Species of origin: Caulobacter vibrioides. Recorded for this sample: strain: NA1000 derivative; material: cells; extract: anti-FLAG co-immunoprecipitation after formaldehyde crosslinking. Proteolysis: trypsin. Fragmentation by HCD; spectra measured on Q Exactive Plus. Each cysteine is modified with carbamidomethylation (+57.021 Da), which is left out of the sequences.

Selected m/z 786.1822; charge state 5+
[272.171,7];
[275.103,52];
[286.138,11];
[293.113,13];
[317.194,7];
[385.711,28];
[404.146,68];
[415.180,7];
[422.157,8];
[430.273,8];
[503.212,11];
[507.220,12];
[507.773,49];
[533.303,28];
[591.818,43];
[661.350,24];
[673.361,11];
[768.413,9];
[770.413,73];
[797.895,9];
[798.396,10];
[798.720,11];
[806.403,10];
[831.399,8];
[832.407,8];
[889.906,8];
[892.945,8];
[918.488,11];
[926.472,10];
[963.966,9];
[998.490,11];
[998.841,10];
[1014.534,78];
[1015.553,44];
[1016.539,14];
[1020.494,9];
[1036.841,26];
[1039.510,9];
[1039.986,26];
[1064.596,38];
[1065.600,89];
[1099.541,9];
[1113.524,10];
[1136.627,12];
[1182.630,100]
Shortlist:
1. EYEVADIDSETGDPIKRPATSADHFPAPFPNEIAAR | 0.60
Fragment annotation:
- y_3, 317.194
- y_4, 430.273
- y_6, 673.361
- y_7, 770.413
- y_7 2+, 385.711
- y_9, 1014.534
- y_9 2+, 507.773
- y_11, 1182.630
- y_11 2+, 591.818
- b_2, 293.113
- b_3, 422.157
- b_2-H2O, 275.103
- b_3-H2O, 404.146
- b_4-H2O, 503.212
- int VAD, 286.138
- int EVAD, 415.180